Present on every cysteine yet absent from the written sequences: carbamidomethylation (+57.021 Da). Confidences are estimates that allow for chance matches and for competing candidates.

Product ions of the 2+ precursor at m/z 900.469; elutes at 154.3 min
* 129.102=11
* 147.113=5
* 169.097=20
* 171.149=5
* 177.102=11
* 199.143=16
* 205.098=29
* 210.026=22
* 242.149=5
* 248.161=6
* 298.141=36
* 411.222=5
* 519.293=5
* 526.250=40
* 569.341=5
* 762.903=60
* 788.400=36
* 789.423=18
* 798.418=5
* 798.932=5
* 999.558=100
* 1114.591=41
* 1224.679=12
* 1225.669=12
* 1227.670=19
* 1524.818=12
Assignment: GFAPAEIDPIGYHAITK
Reliability: fair, 75%
Not ruled out: GFAPAELDPIGYHAITK (speculative, 25%)
These differ only by I and L, which have the same mass.
Precursor neutral mass: 1798.923 Da
Ion assignments (first sequence): 999.558 y9, 762.903 y14^2, 1114.591 y10, 526.250 internal PAEID, 298.141 internal PAE, 205.098 b2, 169.097 internal AP, 1227.670 y11, 789.423 y7, 1524.818 y14, 129.102 y1-H2O, 177.102 a2, 248.161 y2, 798.418 y15^2, 147.113 y1, 411.222 internal PAEI, 569.341 y5

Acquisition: The sample is from Pseudomonas putida KT2440. The sample: strain: PaW85 (KT2440 isogenic); material: whole cells; genotype: rluA deletion; medium: M9 glucose + casamino acids; time: mid-log phase. Protease for the digest: trypsin. Measured on LTQ Orbitrap XL.